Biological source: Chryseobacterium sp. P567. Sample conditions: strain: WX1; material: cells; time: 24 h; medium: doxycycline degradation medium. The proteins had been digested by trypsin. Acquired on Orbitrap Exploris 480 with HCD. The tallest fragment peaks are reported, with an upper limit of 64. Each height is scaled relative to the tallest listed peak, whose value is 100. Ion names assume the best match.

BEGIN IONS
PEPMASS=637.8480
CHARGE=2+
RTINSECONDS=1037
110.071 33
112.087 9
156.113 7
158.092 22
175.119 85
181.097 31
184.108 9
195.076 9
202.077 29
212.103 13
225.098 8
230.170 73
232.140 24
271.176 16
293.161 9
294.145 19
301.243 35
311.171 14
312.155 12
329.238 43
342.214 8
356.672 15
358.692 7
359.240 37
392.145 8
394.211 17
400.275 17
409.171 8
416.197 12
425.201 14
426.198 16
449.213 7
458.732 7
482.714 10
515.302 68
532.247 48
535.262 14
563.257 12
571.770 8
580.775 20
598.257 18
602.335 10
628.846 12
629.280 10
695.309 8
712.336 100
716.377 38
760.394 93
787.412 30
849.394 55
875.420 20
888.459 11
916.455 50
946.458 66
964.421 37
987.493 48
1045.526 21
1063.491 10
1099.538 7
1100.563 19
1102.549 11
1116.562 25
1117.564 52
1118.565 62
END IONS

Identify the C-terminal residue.
R = arginine.

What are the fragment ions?
175.119 y1, 359.240 y3, 760.394 y7, 875.420 y8, 946.458 y9, 329.238 b1, 400.275 b2, 515.302 b3, 602.335 b4, 716.377 b5, 787.412 b6, 916.455 b7, 987.493 b8, 158.092 y1-NH3, 271.176 y2-NH3, 342.214 y3-NH3, 301.243 a1, 888.459 a7, 628.846 p-H2O++, 112.087 imm. R-NH3, 230.170 intact tag

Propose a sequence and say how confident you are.
(+229.16)-VAN(+0.98)SNAEALR [99%]

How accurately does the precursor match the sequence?
The m/z should be 637.8487 in theory, so the error is -1.2 ppm.